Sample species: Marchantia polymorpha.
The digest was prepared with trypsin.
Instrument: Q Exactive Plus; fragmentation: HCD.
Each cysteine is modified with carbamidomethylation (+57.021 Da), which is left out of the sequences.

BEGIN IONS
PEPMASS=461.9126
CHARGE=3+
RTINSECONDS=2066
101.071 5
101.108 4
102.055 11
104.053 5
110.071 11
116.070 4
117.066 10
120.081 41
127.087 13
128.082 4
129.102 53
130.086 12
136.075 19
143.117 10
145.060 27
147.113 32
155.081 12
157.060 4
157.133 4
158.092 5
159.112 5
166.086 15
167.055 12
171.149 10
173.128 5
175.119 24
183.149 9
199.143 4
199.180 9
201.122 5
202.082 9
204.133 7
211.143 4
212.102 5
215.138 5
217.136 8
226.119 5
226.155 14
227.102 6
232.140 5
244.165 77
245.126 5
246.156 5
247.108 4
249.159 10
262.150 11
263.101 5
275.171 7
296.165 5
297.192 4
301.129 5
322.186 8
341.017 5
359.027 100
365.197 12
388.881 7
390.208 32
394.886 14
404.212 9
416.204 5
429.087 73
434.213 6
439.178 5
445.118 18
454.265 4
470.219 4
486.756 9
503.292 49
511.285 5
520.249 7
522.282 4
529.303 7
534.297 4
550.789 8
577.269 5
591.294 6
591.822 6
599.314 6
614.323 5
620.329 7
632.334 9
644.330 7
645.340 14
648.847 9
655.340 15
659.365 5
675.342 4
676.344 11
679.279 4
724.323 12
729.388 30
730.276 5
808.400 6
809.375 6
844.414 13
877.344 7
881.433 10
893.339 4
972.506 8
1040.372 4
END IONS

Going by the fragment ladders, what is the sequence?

With m/z 461.9126 and charge 3+, the precursor has a neutral mass of 1382.716 Da.

y fragments, read from the C-terminus, starting with one water and one proton (19.018):
y1 175.119: +156.101 = R
y2 262.150: +87.031 = S
y3 390.208: +128.058 = Q
y4 503.292: +113.084 = L/I
y5 632.334: +129.042 = E
y6 729.388: +97.054 = P
y7 844.414: +115.026 = D
y8 972.506: +128.092 = K
From the last y ion to the whole peptide (MH+): 411.22 = an open gap

The b ions, taken from the N-terminus, build up from a proton (1.007):
b2 145.060: +144.053 = a gap (could be G + S, in either order)
b3 202.082: +57.022 = G
b ion 655.340: +453.258 = an open gap
b ion 881.433: +226.093 = a gap (could be E + P, in either order)

Between the cleavages of b 202.082 and y 972.506, by the precursor mass: 210.14 = a gap (could be L/I + P, in either order)

The steps fix [144.053 Da]G[210.14 Da]KDPELQSR, where a mass stands for residues that they leave open. Each L may be isoleucine.

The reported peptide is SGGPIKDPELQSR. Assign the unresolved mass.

The gap of 144.053 is SG, calculated 144.053.
The gap of 210.14 is PI, calculated 210.137.
Calculated mass 1382.715 Da; observed 1382.716 Da.

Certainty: 0.99
Fragment matches: 175.119 y1+ | 262.150 y2+ | 390.208 y3+ | 503.292 y4+ | 632.334 y5+ | 729.388 y6+ | 365.197 y6++ | 844.414 y7+ | 972.506 y8+ | 486.756 y8++ | 591.822 y10++ | 394.886 y10+++ | 648.847 y12++ | 145.060 b2+ | 202.082 b3+ | 655.340 b7+ | 881.433 b9+ | 158.092 y1-NH3+ | 245.126 y2-NH3+ | 614.323 y5-H2O+ | 534.297 y9-H2O++ | 117.066 a2+ | 212.102 GGP internal | 454.265 PIKD internal | 101.071 immonium Q | 101.108 immonium K | 102.055 immonium E